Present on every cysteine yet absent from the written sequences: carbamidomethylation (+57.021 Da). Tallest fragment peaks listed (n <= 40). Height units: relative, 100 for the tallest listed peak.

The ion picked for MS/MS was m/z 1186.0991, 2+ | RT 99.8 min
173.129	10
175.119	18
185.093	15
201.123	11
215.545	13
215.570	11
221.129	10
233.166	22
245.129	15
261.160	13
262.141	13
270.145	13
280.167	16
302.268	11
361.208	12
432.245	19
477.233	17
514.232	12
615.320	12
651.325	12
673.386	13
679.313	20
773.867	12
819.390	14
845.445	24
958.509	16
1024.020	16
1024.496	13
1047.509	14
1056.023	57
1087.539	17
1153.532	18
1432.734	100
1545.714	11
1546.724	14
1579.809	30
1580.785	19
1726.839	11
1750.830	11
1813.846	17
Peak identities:
1432.73 → y13
1056.02 → y19++
1579.81 → y14
845.45 → y8
233.17 → a2
679.31 → internal-PSLSM(ox)F
432.25 → y4
1813.85 → y16
958.51 → y9
1024.02 → y19-CH4SO++
245.13 → internal-FP
185.09 → internal-PS
1047.51 → y19-NH3++
261.16 → b2
673.39 → y6
262.14 → y2
361.21 → y3
201.12 → internal-SL
1726.84 → y15
173.13 → internal-SL-CO
Peptide: FIPSLSM(ox)FPTFEIGDQLAVDK
Conf.: very high, 99%
PTMs: oxidation on M7
Calculated monoisotopic mass: 2370.1817 Da
Matched intensity: 62%
Cleavages seen: 11 of 20
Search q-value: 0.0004
From protein: Mitochondrial inner membrane protease subunit (Esi_0070_0014, D8LS42)
Protein positions: 137-157
Organism: Ectocarpus siliculosus
Order not shown by the fragments: F1-I2, P3-L5, P9-E12, G14-D15, Q16-L17, D20-K21

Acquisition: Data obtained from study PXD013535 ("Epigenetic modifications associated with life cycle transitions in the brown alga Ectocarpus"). Taxonomy: Ectocarpus siliculosus. Experimental condition: strain: Ec32; material: histones from isolated nuclei; extract: acid-extracted histones, SDS-PAGE gel band, protease digest. The protease here was trypsin. Instrument and fragmentation method: Q Exactive HF-X, HCD.